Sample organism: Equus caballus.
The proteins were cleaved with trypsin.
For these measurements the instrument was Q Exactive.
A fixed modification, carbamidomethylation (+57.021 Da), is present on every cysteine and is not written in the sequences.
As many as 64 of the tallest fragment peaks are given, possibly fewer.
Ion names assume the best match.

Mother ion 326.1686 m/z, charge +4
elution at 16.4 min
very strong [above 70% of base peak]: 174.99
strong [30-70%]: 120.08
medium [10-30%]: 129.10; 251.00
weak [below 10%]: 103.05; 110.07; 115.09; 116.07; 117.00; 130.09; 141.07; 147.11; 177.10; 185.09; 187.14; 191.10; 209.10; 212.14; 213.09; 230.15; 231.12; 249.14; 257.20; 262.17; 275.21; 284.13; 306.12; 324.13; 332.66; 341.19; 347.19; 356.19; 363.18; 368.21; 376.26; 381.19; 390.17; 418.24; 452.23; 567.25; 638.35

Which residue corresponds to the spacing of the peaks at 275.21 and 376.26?
The residue matching the gap of 101.05 is threonine (T), residue mass 101.05.

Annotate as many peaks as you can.
y1 +K 147.11 | y2 +K 275.21 | y3 +T 376.26 | y4++ +F 262.17 | y5 +D 638.35 | y6++ +P 368.21 | y8++++ +AD 231.12 | b3 +DKH 381.19 | b3++ 191.10 | b4 +A 452.23 | b5 +D 567.25 | b5++ 284.13 | b6++ +P 332.66 | b7++ +D 390.17 | y1-H2O 129.10 | y1-NH3 130.09 | y2-H2O 257.20 | b3-H2O 363.18 | internal HAD 324.13 | imm(H) 110.07 | imm(F) 120.08

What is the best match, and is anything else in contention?
DKHADPDFTKK (99%)